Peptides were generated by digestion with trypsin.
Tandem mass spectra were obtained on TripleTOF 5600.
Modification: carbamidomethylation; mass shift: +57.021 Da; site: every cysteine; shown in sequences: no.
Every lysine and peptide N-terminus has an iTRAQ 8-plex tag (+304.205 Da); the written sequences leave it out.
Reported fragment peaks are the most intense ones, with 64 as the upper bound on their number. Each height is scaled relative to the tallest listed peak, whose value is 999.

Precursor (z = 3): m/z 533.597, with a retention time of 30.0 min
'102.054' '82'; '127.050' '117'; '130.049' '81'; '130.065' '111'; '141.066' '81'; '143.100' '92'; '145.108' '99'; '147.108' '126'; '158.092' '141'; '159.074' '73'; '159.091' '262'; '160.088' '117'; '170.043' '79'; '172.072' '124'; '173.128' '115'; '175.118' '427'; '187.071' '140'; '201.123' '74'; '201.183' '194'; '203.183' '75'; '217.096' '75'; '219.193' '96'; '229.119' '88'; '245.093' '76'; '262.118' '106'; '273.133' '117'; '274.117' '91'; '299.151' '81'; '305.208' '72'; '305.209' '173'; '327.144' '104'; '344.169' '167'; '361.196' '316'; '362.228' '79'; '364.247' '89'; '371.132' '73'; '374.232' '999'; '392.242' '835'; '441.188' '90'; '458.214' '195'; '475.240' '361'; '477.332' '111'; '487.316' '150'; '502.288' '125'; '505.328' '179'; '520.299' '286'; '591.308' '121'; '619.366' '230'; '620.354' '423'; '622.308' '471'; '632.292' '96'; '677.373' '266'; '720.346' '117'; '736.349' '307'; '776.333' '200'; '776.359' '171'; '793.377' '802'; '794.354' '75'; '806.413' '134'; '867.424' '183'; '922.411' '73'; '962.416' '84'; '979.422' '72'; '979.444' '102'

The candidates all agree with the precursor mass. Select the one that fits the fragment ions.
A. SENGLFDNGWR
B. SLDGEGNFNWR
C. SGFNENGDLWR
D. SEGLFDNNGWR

B
Matches among the b and y ions: 4 for A, 13 for B, 3 for C and 3 for D.

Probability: 0.99
Annotated peaks: b1 392.242, y6 793.377, y4 622.308, y1 175.118, b3 620.354, y3 475.240, y2 361.196, y5 736.349, b4 677.373, immonium W 159.091, y3-NH3 458.214, b2 505.328, tag ion 305.209, y2-NH3 344.169, b2-H2O 487.316, y1-NH3 158.092, internal-GE 187.071, b5 806.413, internal-GN 172.072, a2 477.332, internal-NF 262.118, y8 979.444, a1 364.247, internal-LD 229.119, y8-NH3 962.416, immonium E 102.054, internal-LD-CO 201.123, y7 922.411